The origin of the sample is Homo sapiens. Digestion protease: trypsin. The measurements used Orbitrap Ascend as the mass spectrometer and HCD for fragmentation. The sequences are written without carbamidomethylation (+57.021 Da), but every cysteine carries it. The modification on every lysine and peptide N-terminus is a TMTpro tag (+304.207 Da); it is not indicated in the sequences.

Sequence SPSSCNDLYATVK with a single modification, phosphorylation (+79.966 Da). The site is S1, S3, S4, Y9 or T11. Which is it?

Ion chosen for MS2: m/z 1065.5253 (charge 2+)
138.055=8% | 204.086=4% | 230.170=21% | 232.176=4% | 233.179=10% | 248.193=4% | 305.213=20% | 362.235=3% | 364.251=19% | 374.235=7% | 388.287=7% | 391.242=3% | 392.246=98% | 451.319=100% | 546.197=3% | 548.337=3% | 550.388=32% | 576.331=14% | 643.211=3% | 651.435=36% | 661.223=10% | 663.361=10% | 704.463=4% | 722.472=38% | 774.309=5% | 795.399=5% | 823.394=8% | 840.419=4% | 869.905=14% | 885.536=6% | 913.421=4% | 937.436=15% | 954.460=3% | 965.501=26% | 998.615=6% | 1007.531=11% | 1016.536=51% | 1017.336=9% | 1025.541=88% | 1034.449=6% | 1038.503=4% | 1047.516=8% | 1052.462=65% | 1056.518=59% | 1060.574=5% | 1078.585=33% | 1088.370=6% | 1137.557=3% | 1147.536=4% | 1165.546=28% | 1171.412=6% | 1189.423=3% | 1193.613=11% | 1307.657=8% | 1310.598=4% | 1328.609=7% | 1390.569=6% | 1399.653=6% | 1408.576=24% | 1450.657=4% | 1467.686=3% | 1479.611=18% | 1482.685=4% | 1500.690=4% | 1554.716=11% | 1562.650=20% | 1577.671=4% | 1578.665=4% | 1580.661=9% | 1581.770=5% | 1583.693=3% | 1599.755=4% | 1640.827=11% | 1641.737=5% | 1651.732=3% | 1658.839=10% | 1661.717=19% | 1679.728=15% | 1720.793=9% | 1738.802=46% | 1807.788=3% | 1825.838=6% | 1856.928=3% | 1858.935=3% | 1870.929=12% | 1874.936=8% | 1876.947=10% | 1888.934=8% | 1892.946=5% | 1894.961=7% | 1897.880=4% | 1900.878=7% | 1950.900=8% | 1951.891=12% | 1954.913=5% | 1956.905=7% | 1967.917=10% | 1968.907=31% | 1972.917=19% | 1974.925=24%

The modified site is Y9, giving SPSSCNDLY[+79.9663]ATVK. The assignment to Y9 agrees with y3 at 651.435, y4 at 722.472 and b9 at 1408.576, while the assignment to T11 does not. Supporting ion data: b7 at 1052.462, y6 at 1078.585 and b8 at 1165.546. Fit: Y9, not S4. Judged by b7 at 1052.462, y6 at 1078.585 and b8 at 1165.546, the fit is to Y9 and not to S3.

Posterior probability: 0.99
Peaks accounted for: 451.319 -> y1 +K, 550.388 -> y2 +V, 651.435 -> y3 +T, 722.472 -> y4 +A, 965.501 -> y5 +Y[+79.9663], 1078.585 -> y6 +L, 1193.613 -> y7 +D, 1307.657 -> y8 +N, 1467.686 -> y9 +C, 1554.716 -> y10 +S, 1641.737 -> y11 +S, 1738.802 -> y12 +P, 869.905 -> y12^2, 392.246 -> b1 +S, 576.331 -> b3 +PS, 663.361 -> b4 +S, 823.394 -> b5 +C, 937.436 -> b6 +N, 1052.462 -> b7 +D, 1165.546 -> b8 +L, 1408.576 -> b9 +Y[+79.9663], 1479.611 -> b10 +A, 1580.661 -> b11 +T, 1679.728 -> b12 +V, 704.463 -> y4-18, 1060.574 -> y6-18, 1450.657 -> y9-17, 1720.793 -> y12-18, 1034.449 -> b7-18, 1147.536 -> b8-18, 1390.569 -> b9-18, 1562.650 -> b11-18, 1661.717 -> b12-18, 364.251 -> a1, 548.337 -> a3, 795.399 -> a5, 1137.557 -> a8, 1651.732 -> a12, 1016.536 -> prec-98^2, 1056.518 -> prec-18^2, 546.197 -> int(PSSCN), 661.223 -> int(PSSCND), 305.213 -> cleaved tag